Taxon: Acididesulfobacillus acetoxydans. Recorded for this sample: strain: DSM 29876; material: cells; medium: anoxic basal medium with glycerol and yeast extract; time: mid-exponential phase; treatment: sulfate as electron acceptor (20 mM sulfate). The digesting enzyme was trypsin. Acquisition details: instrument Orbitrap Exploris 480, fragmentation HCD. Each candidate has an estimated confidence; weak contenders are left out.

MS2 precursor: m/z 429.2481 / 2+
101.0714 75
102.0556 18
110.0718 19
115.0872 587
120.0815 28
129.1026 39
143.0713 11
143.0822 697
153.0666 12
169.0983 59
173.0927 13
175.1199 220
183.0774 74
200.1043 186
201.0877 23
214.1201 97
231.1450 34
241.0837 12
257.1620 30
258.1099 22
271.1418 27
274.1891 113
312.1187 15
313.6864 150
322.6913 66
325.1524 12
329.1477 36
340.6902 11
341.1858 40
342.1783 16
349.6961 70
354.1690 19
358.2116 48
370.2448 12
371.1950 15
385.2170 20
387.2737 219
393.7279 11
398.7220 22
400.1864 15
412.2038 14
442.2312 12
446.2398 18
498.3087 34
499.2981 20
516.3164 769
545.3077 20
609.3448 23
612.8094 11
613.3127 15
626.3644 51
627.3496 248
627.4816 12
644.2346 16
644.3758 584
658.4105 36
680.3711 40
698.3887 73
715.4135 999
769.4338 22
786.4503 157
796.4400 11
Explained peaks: imm Q (101.07); imm E (102.06); a2 (115.09); b2 (143.08); y1 (175.12); internal AQ (200.10); b3 (214.12); y2-NH3 (257.16); internal QE (258.11); internal AAQ (271.14); y2 (274.19); y5-H2O++ (313.69); y5++ (322.69); b4-NH3 (325.15); internal AQE (329.15); b4 (342.18); y6-NH3++ (349.70); y6++ (358.21); y3-NH3 (370.24); internal QEL (371.20); y7-NH3++ (385.22); y3 (387.27); y7++ (393.73); internal AAQE (400.19); internal AQEL (442.23); y4-H2O (498.31); y4 (516.32); y5-H2O (626.36); y5-NH3 (627.35); y5 (644.38); y6-NH3 (698.39); y6 (715.41); y7 (786.45)
Candidates:
1. AAAQELVR	high
PTMs: none; Molecular formula: C36H64N12O12; Matched intensity: 89%; Backbone bonds with an ion: 7 of 7; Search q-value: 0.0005; Termini: one end was not made by the enzyme; Stretches of unproven order: none